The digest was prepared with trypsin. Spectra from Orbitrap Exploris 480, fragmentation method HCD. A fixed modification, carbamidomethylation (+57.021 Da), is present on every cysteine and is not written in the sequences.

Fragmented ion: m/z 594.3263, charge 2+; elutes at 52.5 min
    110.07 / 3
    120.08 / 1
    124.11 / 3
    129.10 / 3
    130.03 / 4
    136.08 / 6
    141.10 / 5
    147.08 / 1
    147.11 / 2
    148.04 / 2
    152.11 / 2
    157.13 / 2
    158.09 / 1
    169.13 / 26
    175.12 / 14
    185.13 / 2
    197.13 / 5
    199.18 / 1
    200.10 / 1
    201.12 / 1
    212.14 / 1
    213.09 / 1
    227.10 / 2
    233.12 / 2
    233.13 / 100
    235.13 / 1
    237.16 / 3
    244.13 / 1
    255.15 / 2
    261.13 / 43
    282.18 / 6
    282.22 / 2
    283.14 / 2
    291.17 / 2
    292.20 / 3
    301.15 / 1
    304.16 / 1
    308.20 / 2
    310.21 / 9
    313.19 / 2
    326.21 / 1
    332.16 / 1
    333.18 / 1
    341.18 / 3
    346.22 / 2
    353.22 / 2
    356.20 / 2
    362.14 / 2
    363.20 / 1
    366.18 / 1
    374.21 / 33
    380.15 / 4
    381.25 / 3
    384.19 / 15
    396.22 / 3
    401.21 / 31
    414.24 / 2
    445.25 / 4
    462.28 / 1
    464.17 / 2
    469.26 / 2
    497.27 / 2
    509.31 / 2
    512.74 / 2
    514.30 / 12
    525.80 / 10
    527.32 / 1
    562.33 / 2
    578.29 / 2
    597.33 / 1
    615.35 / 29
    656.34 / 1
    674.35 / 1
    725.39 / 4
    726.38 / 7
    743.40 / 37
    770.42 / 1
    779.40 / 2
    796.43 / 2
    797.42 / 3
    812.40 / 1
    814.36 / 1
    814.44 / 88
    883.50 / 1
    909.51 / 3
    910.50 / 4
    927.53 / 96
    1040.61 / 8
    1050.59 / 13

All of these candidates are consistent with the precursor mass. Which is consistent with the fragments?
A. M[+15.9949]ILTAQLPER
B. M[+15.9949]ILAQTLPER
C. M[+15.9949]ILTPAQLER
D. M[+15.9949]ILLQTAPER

B: M[+15.9949]ILAQTLPER. A count of matched b and y ions gives 10 for A, 13 for B, 7 for C and 9 for D.

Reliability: 0.99
Ions assigned:
internal-LA-28 157.13
y1-17 158.09
y1 175.12
internal-LA 185.13
b2-64 197.13
internal-AQ 200.10
internal-PE 227.10
a2 233.13
b2 261.13
internal-AQT-18 283.14
internal-AQT 301.15
y2 304.16
b3-64 310.21
internal-LAQ 313.19
a3 346.22
b3-18 356.20
y6-18^2 363.20
b3 374.21
b4-64 381.25
y3-17 384.19
y3 401.21
internal-LAQT 414.24
b4 445.25
y4-17 497.27
b5-64 509.31
y4 514.30
precursor-64^2 562.33
y5-18 597.33
y5 615.35
b6-18 656.34
b6 674.35
y6-18 725.39
y6-17 726.38
y6 743.40
b7-17 770.42
y7-18 796.43
y7-17 797.42
y7 814.44
y8-18 909.51
y8-17 910.50
y8 927.53
y9 1040.61